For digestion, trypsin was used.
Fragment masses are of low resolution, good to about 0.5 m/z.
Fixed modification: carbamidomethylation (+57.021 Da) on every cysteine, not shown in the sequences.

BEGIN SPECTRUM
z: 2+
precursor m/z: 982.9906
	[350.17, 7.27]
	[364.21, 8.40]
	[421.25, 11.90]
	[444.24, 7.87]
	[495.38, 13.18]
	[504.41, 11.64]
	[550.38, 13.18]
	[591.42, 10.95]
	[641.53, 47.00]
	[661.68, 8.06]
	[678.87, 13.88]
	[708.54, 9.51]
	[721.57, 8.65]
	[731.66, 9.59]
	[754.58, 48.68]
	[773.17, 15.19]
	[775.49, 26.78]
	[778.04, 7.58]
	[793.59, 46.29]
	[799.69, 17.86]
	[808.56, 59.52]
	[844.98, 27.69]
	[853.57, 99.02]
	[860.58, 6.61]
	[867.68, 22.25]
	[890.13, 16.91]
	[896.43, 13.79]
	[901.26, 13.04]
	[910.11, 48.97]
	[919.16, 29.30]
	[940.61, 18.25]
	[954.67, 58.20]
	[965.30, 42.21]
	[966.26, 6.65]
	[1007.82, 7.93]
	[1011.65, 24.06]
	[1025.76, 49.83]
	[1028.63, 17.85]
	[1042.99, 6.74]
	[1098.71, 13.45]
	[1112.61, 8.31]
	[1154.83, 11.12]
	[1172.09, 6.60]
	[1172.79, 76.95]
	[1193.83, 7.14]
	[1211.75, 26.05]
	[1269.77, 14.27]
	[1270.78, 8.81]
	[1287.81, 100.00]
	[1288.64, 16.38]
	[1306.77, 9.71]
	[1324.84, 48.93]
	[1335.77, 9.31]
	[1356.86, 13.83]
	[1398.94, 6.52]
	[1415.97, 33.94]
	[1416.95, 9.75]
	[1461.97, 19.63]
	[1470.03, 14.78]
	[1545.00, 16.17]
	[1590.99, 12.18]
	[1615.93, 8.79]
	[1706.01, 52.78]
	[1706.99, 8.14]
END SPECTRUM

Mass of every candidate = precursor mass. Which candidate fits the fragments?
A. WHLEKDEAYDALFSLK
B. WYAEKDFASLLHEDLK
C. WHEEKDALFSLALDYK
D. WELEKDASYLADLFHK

The answer is WYAEKDFASLLHEDLK, option B. Matched b and y ion counts: 8 for A, 30 for B, 5 for C and 3 for D.

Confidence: 99%
Ion assignments:
* 504.41 = y4
* 641.53 = y5
* 754.58 = y6
* 867.68 = y7
* 954.67 = y8
* 1025.76 = y9
* 1172.79 = y10
* 1287.81 = y11
* 1415.97 = y12
* 708.54 = y12²⁺
* 1545.00 = y13
* 773.17 = y13²⁺
* 1615.93 = y14
* 808.56 = y14²⁺
* 890.13 = y15²⁺
* 350.17 = b2
* 421.25 = b3
* 550.38 = b4
* 793.59 = b6
* 940.61 = b7
* 1011.65 = b8
* 1098.71 = b9
* 1211.75 = b10
* 1324.84 = b11
* 1461.97 = b12
* 731.66 = b12²⁺
* 1590.99 = b13
* 1706.01 = b14
* 853.57 = b14²⁺
* 910.11 = b15²⁺
* 1007.82 = y9-H2O
* 1154.83 = y10-H2O
* 1269.77 = y11-H2O
* 1398.94 = y12-NH3
* 799.69 = y14-H2O²⁺
* 775.49 = b6-H2O
* 1193.83 = b10-H2O
* 1306.77 = b11-H2O
* 1288.64 = y11+i
* 1416.95 = y12+i
* 1706.99 = b14+i